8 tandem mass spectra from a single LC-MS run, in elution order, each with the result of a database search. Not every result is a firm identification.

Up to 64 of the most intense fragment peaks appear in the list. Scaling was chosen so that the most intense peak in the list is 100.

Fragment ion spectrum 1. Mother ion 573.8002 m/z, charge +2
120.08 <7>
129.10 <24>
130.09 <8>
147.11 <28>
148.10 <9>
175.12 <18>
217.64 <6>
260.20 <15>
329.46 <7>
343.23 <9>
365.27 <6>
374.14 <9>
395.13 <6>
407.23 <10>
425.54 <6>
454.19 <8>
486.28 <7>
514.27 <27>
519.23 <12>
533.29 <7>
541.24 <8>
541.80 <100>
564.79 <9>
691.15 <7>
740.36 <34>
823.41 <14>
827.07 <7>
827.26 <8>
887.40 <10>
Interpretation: RGGAATPEM(ox)LK
Estimated confidence: moderate
Explained peaks: 129.10 y(1)-18 | 130.09 y(1)-17 | 147.11 y(1) | 260.20 y(2) | 343.23 y(3)-64 | 374.14 internal PEM(ox) | 407.23 y(3) | 486.28 a(6) | 514.27 b(6) | 541.80 precursor-64^2 | 564.79 precursor-18^2 | 740.36 b(8) | 823.41 b(9)-64 | 887.40 b(9)

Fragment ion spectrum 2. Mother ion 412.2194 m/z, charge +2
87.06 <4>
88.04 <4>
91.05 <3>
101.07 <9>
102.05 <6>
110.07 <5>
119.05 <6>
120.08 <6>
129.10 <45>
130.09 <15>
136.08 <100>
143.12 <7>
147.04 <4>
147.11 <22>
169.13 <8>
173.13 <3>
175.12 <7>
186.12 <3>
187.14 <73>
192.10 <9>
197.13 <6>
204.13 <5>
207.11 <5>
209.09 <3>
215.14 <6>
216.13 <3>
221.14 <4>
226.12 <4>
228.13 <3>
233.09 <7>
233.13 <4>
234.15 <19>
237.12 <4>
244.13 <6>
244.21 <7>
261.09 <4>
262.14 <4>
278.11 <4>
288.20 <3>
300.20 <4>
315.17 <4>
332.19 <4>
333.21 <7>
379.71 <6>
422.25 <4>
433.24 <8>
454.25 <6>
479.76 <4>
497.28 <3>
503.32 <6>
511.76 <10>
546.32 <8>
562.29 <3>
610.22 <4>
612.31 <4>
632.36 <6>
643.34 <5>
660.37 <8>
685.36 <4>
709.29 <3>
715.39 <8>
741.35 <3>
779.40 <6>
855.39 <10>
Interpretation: YNLTQGK
Estimated confidence: very strong
Explained peaks: 87.06 immonium N | 101.07 immonium Q | 129.10 y(1)-18 | 130.09 y(1)-17 | 136.08 immonium Y | 147.11 y(1) | 186.12 y(2)-18 | 204.13 y(2) | 261.09 b(2)-17 | 278.11 b(2) | 315.17 y(3)-17 | 332.19 y(3) | 433.24 y(4) | 546.32 y(5) | 643.34 y(6)-17 | 660.37 y(6)
Likely also present: TLDKM(ox)EGIVSK, charge 3, m/z 412.89; its peaks: 215.14 b(2) | 234.15 y(2) | 333.21 y(3) | 503.32 y(5) | 632.36 y(6) | 779.40 y(7)

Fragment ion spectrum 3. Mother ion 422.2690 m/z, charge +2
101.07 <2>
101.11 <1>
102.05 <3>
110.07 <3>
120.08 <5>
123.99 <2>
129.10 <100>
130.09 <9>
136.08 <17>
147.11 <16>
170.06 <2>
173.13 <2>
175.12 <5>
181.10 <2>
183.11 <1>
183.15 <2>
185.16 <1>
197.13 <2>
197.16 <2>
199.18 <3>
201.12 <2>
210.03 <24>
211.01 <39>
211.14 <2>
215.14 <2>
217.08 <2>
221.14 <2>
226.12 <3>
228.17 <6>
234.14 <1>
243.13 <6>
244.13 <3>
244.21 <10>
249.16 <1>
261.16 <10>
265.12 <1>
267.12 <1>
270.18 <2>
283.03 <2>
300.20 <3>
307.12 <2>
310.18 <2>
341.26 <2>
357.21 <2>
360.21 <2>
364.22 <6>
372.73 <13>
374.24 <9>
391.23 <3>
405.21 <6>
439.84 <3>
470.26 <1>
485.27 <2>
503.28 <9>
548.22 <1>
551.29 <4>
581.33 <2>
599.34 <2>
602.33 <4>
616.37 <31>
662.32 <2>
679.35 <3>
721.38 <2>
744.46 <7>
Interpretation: VKIELNK
Estimated confidence: strong
Explained peaks: 101.11 immonium K | 102.05 immonium E | 129.10 y(1)-18 | 130.09 y(1)-17 | 147.11 y(1) | 211.14 b(2)-17 | 228.17 b(2) | 244.13 y(2)-17 | 261.16 y(2) | 341.26 b(3) | 357.21 y(3)-17 | 364.22 y(6)-17^2 | 372.73 y(6)^2 | 374.24 y(3) | 470.26 internal IELN | 485.27 y(4)-18 | 503.28 y(4) | 599.34 y(5)-17 | 616.37 y(5) | 744.46 y(6)

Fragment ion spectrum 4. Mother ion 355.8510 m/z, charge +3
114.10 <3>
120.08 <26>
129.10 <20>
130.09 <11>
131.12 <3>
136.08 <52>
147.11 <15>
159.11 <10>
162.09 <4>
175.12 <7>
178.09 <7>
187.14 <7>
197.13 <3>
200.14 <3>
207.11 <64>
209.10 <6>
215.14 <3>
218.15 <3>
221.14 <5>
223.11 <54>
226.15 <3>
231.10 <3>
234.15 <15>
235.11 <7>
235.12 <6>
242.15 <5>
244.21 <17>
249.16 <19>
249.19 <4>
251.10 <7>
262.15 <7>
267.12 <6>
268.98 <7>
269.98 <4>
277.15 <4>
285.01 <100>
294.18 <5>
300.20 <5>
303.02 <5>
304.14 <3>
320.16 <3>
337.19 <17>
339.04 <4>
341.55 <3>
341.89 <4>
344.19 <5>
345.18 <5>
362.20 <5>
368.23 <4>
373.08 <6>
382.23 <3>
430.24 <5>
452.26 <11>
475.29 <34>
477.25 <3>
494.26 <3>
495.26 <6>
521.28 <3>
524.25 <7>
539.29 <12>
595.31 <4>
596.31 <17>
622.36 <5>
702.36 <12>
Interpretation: SYLYSPHAK
Estimated confidence: strong
Explained peaks: 129.10 y(1)-18 | 130.09 y(1)-17 | 136.08 immonium Y | 147.11 y(1) | 200.14 y(2)-18 | 218.15 y(2) | 223.11 a(2) | 251.10 b(2) | 452.26 y(4) | 521.28 y(5)-18 | 539.29 y(5) | 702.36 y(6)

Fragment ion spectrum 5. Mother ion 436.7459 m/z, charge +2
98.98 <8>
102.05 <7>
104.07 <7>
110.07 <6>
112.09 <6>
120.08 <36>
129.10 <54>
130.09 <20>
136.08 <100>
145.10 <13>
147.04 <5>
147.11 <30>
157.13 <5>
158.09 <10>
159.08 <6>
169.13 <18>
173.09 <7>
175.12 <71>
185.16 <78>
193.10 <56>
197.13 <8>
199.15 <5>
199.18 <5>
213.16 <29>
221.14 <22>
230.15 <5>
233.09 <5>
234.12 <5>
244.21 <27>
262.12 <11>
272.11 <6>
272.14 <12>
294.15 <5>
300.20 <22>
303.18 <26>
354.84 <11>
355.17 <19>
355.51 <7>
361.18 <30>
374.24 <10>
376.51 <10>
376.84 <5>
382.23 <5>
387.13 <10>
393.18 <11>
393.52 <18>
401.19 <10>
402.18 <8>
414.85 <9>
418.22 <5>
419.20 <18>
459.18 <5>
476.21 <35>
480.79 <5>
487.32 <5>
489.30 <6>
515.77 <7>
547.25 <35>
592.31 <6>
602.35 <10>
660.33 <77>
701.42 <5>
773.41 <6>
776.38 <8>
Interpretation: unknown

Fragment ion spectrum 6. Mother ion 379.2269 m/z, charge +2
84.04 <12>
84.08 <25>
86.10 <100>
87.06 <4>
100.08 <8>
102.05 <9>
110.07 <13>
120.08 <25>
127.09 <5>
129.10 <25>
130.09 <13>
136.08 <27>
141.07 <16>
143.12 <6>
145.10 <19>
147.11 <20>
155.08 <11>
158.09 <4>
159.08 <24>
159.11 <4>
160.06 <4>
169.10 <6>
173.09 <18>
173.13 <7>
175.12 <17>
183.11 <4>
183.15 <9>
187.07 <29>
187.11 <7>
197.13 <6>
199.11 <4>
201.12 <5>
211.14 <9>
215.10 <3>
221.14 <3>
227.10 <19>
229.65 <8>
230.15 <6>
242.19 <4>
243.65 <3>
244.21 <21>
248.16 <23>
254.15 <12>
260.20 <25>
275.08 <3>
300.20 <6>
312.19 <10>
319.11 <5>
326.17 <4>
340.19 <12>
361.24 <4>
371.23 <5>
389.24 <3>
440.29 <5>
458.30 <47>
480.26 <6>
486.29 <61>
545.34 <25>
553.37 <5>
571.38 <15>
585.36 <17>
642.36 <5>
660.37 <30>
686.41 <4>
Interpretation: ATVPELK
Estimated confidence: strong
Explained peaks: 84.04 immonium E-18 | 84.08 immonium K-17 | 86.10 immonium L/I | 102.05 immonium E | 129.10 y(1)-18 | 130.09 y(1)-17 | 145.10 a(2) | 147.11 y(1) | 155.08 b(2)-18 | 173.09 b(2) | 242.19 y(2)-18 | 243.65 y(4)^2 | 254.15 b(3)-18 | 260.20 y(2) | 326.17 internal VPE | 340.19 internal PEL | 371.23 y(3)-18 | 389.24 y(3) | 486.29 y(4) | 585.36 y(5) | 686.41 y(6)

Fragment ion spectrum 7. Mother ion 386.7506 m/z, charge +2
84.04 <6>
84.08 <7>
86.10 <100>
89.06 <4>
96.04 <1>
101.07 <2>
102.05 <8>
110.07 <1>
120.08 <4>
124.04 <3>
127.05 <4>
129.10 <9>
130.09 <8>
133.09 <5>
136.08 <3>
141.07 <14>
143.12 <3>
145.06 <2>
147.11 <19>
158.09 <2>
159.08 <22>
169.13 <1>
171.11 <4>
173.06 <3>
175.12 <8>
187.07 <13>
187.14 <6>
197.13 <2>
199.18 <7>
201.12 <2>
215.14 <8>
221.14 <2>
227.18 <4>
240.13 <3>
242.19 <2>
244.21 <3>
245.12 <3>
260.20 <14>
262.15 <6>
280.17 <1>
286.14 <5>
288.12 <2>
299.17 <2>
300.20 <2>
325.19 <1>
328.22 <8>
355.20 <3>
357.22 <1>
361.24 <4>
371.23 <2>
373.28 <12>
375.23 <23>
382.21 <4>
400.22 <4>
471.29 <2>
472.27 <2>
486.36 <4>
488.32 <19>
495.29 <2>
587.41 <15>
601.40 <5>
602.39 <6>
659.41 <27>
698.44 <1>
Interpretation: LGLQTIK
Estimated confidence: moderate
Explained peaks: 84.04 immonium Q-17 | 84.08 immonium K-17 | 86.10 immonium L/I | 101.07 immonium Q | 129.10 y(1)-18 | 130.09 y(1)-17 | 143.12 a(2) | 147.11 y(1) | 171.11 b(2) | 242.19 y(2)-18 | 260.20 y(2) | 299.17 internal GLQ | 361.24 y(3) | 400.22 internal GLQT | 471.29 y(4)-18 | 472.27 y(4)-17 | 495.29 b(5)-18 | 602.39 y(5) | 659.41 y(6)

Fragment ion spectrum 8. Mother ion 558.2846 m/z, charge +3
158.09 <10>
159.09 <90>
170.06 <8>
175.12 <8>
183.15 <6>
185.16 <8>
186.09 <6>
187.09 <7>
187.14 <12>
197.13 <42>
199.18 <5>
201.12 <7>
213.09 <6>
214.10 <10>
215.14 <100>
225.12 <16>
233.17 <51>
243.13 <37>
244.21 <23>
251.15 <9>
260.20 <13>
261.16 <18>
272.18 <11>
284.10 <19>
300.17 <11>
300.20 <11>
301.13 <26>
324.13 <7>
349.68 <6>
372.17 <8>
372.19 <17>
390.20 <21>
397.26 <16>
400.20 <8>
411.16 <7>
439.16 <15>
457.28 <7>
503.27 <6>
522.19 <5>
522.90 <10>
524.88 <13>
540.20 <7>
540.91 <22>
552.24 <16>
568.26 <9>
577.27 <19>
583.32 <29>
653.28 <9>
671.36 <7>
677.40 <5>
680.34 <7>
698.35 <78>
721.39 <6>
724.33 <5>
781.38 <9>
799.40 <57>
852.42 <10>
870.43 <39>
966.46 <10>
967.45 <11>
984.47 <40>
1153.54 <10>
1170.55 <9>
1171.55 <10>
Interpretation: ELFIWNATNGEHIK via the M+1 peak
Estimated confidence: weak
Explained peaks: 159.09 immonium W | 215.14 a(2) | 225.12 b(2)-18 | 243.13 b(2) | 260.20 y(2) | 324.13 internal GEH | 372.17 internal WNA | 372.19 b(3)-18 | 390.20 b(3) | 397.26 y(3) | 583.32 y(5) | 671.36 b(5)-18 | 680.34 y(6)-17 | 781.38 y(7)-17 | 852.42 y(8)-17 | 966.46 y(9)-17

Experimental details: The biological material was derived from Entamoeba histolytica HM-1:IMSS. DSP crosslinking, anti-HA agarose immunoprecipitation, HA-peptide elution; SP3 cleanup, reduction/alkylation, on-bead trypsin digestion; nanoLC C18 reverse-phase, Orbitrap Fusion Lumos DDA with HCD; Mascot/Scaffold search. Recorded for this sample: strain: HM-1:IMSS; material: trophozoites; genotype: HA-EhRacM overexpression; treatment: DSP crosslinking; medium: BIS medium; extract: anti-HA co-immunoprecipitation eluate. The peptides result from digestion with trypsin. The measurements were made on Orbitrap Fusion Lumos.